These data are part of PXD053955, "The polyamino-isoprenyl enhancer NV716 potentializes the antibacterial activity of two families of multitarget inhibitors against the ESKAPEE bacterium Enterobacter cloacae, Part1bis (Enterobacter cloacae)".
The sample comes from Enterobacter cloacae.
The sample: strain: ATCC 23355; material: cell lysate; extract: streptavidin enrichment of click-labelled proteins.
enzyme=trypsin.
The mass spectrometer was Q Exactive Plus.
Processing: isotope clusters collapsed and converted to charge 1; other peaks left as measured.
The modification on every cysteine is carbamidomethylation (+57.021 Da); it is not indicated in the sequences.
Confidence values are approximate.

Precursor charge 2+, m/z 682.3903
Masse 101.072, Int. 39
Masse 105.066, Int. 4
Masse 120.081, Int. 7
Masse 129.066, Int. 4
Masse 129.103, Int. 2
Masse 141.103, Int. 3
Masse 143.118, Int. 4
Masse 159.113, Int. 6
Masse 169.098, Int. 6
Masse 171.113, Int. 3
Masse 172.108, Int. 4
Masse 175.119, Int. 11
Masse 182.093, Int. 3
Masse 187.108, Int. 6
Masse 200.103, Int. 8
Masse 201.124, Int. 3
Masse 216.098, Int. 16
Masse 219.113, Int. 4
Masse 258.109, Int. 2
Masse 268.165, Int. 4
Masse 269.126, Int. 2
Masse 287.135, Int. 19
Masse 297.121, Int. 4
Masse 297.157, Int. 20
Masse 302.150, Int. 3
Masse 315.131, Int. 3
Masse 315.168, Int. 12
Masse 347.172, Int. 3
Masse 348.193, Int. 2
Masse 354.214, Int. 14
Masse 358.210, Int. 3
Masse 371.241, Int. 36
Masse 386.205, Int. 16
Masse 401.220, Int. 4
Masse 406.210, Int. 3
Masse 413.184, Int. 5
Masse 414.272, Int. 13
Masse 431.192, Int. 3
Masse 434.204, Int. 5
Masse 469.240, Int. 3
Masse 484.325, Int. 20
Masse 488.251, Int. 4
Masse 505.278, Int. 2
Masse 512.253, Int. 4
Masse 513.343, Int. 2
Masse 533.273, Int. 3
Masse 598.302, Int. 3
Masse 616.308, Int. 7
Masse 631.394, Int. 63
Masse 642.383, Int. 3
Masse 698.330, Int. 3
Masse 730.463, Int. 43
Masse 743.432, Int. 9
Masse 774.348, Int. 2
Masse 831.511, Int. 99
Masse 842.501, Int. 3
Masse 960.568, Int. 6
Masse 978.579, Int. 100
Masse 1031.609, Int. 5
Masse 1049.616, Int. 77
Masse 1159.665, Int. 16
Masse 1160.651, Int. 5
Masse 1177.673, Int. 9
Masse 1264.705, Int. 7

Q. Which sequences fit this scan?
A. VSQAFTVFLPVR
Match confidence: 0.99

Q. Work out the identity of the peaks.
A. 101.072 [Q immonium]; 120.081 [F immonium]; 159.113 [a2]; 169.098 [b2-H2O]; 172.108 [int(QA-CO)]; 175.119 [y1]; 187.108 [b2]; 200.103 [int(QA)]; 201.124 [int(TV)]; 216.098 [int(SQ)]; 219.113 [int(AF)]; 269.126 [int(SQA-H2O)]; 287.135 [int(SQA)]; 297.157 [b3-H2O]; 315.168 [b3]; 347.172 [int(QAF)]; 348.193 [int(FTV)]; 354.214 [y3-NH3]; 358.210 [a4]; 371.241 [y3]; 386.205 [b4]; 434.204 [int(SQAF)]; 484.325 [y4]; 505.278 [a5]; 533.273 [b5]; 616.308 [b6-H2O]; 631.394 [y5]; 730.463 [y6]; 831.511 [y7]; 960.568 [y8-H2O]; 978.579 [y8]; 1031.609 [y9-H2O]; 1049.616 [y9]; 1159.665 [y10-H2O]; 1160.651 [y10-NH3]; 1177.673 [y10]; 1264.705 [y11]

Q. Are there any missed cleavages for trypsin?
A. There are none.

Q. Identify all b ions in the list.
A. b2, b3, b4 and b5.

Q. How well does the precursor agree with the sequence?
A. The theoretical value, m/z 682.3903, yields a relative error of +0.1 ppm.